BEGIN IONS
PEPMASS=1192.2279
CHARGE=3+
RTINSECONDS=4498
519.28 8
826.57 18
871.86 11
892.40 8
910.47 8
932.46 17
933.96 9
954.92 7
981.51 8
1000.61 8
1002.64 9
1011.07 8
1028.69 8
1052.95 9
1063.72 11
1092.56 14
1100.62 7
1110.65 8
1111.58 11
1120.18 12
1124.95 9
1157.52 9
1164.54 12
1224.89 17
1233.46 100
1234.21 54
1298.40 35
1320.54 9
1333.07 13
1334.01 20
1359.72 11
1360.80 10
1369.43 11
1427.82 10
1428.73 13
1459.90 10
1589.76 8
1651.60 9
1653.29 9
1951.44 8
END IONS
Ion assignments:
y(7)	932.46
y(9)	1164.54
y(11)	1320.54
y(14)	1651.60
y(14)(2+)	826.57
y(22)(2+)	1233.46
y(24)(2+)	1333.07
b(9)	910.47
b(10)	981.51
b(11)	1110.65
b(20)(2+)	1011.07
y(19)-H2O(2+)	1111.58
y(25)-H2O(2+)	1359.72
b(9)-H2O	892.40
y(8) or y(18)(2+)	1063.72
b(21)(2+) or b(11)-H2O	1092.56
First choice: YTTVMAATAAEPAGLQYLAPYAGVTMGEYFM(+15.99)NR - 0.85; alternatively YTTVMAATAAEPAGLQYLAPYAGVTM(+15.99)GEYFMNR - 0.05
Positional isomers that this scan does not fully resolve.
Molecular formula: C160H240N38O49S3
Theoretical neutral mass: 3573.6618 Da
Error: +0.0 ppm
Cleavages seen: 8 of 32
Species: Trypanosoma cruzi
Measured neutral mass: 3573.662 Da
Residues whose order the peaks leave open: Y1-A9, P12-A19, Y21-A22, G23-V24, T25-M26, G27-R33

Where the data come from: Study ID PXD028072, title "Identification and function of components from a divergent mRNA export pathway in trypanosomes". Sample origin: Trypanosoma cruzi Dm28c. Sample details: strain: Dm28c; genotype: wild type. Digestion was done with trypsin. These spectra were measured on LTQ Orbitrap XL ETD. Fragment masses are of low resolution, good to about 0.5 m/z.